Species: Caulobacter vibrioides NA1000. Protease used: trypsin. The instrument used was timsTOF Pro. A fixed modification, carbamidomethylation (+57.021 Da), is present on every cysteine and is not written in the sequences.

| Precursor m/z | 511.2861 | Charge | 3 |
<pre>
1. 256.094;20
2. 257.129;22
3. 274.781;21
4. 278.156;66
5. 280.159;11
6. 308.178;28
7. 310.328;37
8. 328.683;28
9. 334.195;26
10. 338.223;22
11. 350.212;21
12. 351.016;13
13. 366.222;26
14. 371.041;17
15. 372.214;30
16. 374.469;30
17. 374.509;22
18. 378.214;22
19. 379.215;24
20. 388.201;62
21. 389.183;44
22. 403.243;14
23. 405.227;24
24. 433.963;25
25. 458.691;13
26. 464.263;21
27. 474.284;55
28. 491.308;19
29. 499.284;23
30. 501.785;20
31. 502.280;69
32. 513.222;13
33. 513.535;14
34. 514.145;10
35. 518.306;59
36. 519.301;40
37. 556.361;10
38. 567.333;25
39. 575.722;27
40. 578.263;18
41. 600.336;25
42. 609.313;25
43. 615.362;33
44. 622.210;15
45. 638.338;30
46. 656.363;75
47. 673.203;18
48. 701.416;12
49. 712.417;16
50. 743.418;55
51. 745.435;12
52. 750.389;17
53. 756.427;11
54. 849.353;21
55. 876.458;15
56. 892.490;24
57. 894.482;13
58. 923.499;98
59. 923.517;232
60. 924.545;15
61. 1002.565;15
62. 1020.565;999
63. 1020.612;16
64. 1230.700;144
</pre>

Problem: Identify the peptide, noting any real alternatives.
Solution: GMIPLPPAVHIQMK
Match confidence: 99%
Other possibilities: -

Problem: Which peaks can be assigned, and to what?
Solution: 278.16 -> y2 +MK, 519.30 -> y4 +IQ, 656.36 -> y5 +H, 328.68 -> y5++, 378.21 -> y6++ +V, 923.52 -> y8 +PA, 1020.57 -> y9 +P, 567.33 -> y10++ +L, 1230.70 -> y11 +P, 388.20 -> y3-H2O, 389.18 -> y3-NH3, 405.23 -> y7-NH3++, 502.28 -> y9-NH3++, 615.36 -> internal PPAVHI

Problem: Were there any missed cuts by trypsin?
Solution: It has none.

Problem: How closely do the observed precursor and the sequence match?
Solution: Error in ppm: -3.3 (calculated m/z 511.2878).

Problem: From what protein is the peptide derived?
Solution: Phosphate-binding protein (CCNA_01583, A0A0H3C9T4), residues 319 to 332.

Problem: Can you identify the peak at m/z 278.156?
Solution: The signal at m/z 278.156 corresponds to y2, namely the last 2 residues (MK), charge 1+.